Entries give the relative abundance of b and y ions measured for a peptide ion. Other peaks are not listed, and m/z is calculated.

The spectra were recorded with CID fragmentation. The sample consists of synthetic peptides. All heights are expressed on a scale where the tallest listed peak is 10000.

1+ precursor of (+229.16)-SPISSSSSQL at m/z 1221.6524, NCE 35
521.2566  100 (y5)
527.3391  3000 (b3)
608.2886  200 (y6)
614.3711  2300 (b4)
695.3206  700 (y7)
701.4031  2100 (b5)
788.4351  2300 (b6)
808.4047  100 (y8)
875.4672  3501 (b7)
905.4575  7202 (y9)
962.4992  4199 (b8)
1090.5577  10000 (b9)

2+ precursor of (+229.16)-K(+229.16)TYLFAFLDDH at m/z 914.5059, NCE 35
271.1037  200 (y2)
386.1306  900 (y3)
499.2147  700 (y4)
556.3494  1899 (b5^2)
570.7717  200 (y9^2)
587.4281  1000 (b1)
591.8680  3799 (b6^2)
646.2831  1300 (y5)
665.4022  4700 (b7^2)
688.4758  500 (b2)
717.3203  1300 (y6)
721.9442  2500 (b8^2)
779.4577  10000 (b9^2)
851.5391  1801 (b3)
864.3887  1000 (y7)
964.6232  1300 (b4)
977.4727  600 (y8)
1111.6915  1300 (b5)
1140.5360  200 (y9)
1182.7288  1300 (b6)
1241.5837  100 (y10)
1329.7971  800 (b7)
1442.8812  500 (b8)
1557.9081  400 (b9)
1672.9351  800 (b10)

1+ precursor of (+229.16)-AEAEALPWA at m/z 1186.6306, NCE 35
430.2499  300 (b2)
501.2870  300 (b3)
630.3297  1700 (b4)
701.3668  4600 (b5)
814.4508  10000 (b6)
911.5035  300 (b7)
1097.5829  900 (b8)

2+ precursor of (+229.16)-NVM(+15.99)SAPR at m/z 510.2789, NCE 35
175.1190  3000 (y1)
272.1717  2200 (y2)
289.1418  300 (y5^2)
343.2088  1600 (y3)
344.2131  3000 (b1)
430.2408  3899 (y4)
443.2816  3301 (b2)
577.2762  1600 (y5)
590.3170  1200 (b3)
676.3447  2000 (y6)
677.3490  2600 (b4)
748.3861  10000 (b5)
845.4388  1400 (b6)

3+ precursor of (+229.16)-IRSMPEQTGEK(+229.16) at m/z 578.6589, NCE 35
188.6415  161 (y1^2)
250.1813  806 (b2^2)
293.6974  806 (b3^2)
332.1974  161 (y4^2)
343.2543  323 (b1)
359.2176  968 (b4^2)
376.2757  6128 (y1)
396.2267  161 (y5^2)
407.7440  1451 (b5^2)
460.7480  645 (y6^2)
472.2653  9517 (b6^2)
499.3554  484 (b2)
505.3183  2742 (y2)
509.2744  1129 (y7^2)
536.2946  8711 (b7^2)
562.3398  10000 (y3)
586.3874  161 (b3)
586.8184  1129 (b8^2)
615.3291  1936 (b9^2)
618.3106  323 (y9^2)
663.3875  6450 (y4)
679.8504  2742 (b10^2)
696.3611  806 (y10^2)
717.4279  1451 (b4)
791.4460  3547 (y5)
920.4886  484 (y6)
943.5233  1451 (b6)
1017.5414  806 (y7)
1071.5818  645 (b7)
1148.5819  323 (y8)
1358.6936  161 (b10)

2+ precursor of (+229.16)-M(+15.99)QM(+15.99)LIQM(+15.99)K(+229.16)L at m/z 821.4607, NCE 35
755.9135  10000 (b8^2)
764.4538  10000 (y4)
765.3837  3333 (b4)
878.4677  3333 (b5)

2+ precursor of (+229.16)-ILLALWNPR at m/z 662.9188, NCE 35
272.1717  1300 (y2)
343.2543  4700 (b1)
386.2146  600 (y3)
456.3383  4800 (b2)
569.4224  3999 (b3)
572.2939  2000 (y4)
640.4595  4600 (b4)
685.3780  2300 (y5)
753.5436  6299 (b5)
756.4152  5498 (y6)
869.4992  5801 (y7)
939.6229  1801 (b6)
982.5833  10000 (y8)
1053.6658  3201 (b7)
1150.7186  300 (b8)

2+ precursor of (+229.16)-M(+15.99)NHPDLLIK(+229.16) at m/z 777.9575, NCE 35
376.2757  7998 (y1)
377.2056  2000 (b1)
489.3598  2000 (y2)
628.3074  6001 (b3)
715.5280  10000 (y4)
840.3871  6001 (b5)
927.6076  10000 (y6)
1179.6394  6001 (b8)

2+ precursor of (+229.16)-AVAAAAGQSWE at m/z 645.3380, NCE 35
301.2073  435 (b1)
334.1397  3262 (y2)
400.2757  1305 (b2)
421.1718  3696 (y3)
471.3128  1740 (b3)
542.3500  3696 (b4)
549.2303  3479 (y4)
606.2518  4565 (y5)
613.3871  8911 (b5)
677.2889  5654 (y6)
684.4242  6958 (b6)
741.4457  1305 (b7)
748.3260  2391 (y7)
819.3632  1087 (y8)
869.5042  10000 (b8)
890.4003  1957 (y9)
956.5363  7173 (b9)
989.4687  435 (y10)

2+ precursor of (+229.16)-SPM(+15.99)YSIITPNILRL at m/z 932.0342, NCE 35
288.2030  333 (y2)
317.2022  5669 (b1)
401.2871  667 (y3)
413.7609  167 (y7^2)
514.3712  500 (y4)
526.8450  333 (y9^2)
561.2904  667 (b3)
628.4141  333 (y5)
651.8926  167 (y11^2)
724.3537  1166 (b4)
725.4669  10000 (y6)
773.9367  1166 (y13^2)
811.3857  2000 (b5)
826.5145  8335 (y7)
866.4869  2333 (b13^2)
939.5986  7168 (y8)
1037.5538  4666 (b7)
1052.6826  3833 (y9)
1138.6016  5166 (b8)
1139.7147  7334 (y10)
1302.7780  3333 (y11)
1349.6973  333 (b10)
1449.8134  333 (y12)
1462.7814  500 (b11)
1546.8662  5835 (y13)
1575.8654  167 (b12)

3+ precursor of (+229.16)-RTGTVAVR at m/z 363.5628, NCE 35
137.5973  200 (y2^2)
173.1159  1300 (y3^2)
175.1190  4900 (y1)
193.6393  800 (b1^2)
222.6501  600 (y4^2)
244.1631  800 (b2^2)
272.6739  500 (b3^2)
273.1739  400 (y5^2)
274.1874  1400 (y2)
301.6847  500 (y6^2)
323.1977  1200 (b4^2)
345.2245  10000 (y3)
352.2085  2800 (y7^2)
372.7319  1200 (b5^2)
386.2713  600 (b1)
408.2505  9399 (b6^2)
444.2929  5801 (y4)
457.7847  8799 (b7^2)
487.3190  400 (b2)
545.3406  600 (y5)
602.3621  900 (y6)
703.4097  300 (y7)
744.4565  100 (b5)
815.4937  1100 (b6)